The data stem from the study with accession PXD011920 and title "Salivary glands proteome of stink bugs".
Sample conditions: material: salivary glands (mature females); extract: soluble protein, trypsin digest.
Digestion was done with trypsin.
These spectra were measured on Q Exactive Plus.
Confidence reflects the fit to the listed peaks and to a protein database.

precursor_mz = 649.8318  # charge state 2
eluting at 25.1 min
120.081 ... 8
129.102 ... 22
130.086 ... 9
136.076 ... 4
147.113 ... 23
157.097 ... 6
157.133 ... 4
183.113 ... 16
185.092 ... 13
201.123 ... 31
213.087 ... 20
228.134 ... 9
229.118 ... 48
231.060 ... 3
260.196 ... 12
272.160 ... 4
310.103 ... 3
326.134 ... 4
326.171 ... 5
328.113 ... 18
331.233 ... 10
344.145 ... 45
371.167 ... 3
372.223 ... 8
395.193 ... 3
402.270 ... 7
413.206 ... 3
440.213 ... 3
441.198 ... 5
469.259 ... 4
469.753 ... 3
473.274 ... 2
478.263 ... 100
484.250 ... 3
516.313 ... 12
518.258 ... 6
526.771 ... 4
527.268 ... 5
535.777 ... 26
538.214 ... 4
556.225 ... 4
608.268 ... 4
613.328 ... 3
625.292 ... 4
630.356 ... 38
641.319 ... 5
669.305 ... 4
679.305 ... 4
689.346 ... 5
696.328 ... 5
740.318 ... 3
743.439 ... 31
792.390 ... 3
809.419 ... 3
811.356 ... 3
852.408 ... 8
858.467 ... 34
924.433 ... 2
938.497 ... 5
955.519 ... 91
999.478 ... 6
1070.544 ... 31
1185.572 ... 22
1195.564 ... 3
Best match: LDDPDLNNAALK (firm)
Formula: C55H91N15O21; Monoisotopic mass: 1297.6514 Da; Error: -1.8 ppm; Backbone bonds with an ion: 11 of 11; Measured neutral mass: 1297.649 Da
Fragment ions: 147.113 = y1, 260.196 = y2, 331.233 = y3, 402.270 = y4, 516.313 = y5, 630.356 = y6, 743.439 = y7, 372.223 = y7²⁺, 858.467 = y8, 955.519 = y9, 478.263 = y9²⁺, 1070.544 = y10, 535.777 = y10²⁺, 1185.572 = y11, 229.118 = b2, 344.145 = b3, 441.198 = b4, 556.225 = b5, 669.305 = b6, 129.102 = y1-H2O, 130.086 = y1-NH3, 613.328 = y6-NH3, 938.497 = y9-NH3, 469.259 = y9-H2O²⁺, 469.753 = y9-NH3²⁺, 526.771 = y10-H2O²⁺, 527.268 = y10-NH3²⁺, 326.134 = b3-H2O, 538.214 = b5-H2O, 201.123 = a2, 641.319 = p-NH3²⁺, 185.092 = int(DP-CO), 213.087 = int(DP), 228.134 = int(LN), 231.060 = int(DD), 326.171 = int(PDL), 328.113 = int(DDP), 371.167 = int(NNAA), 440.213 = int(PDLN), 625.292 = int(PDLNNA)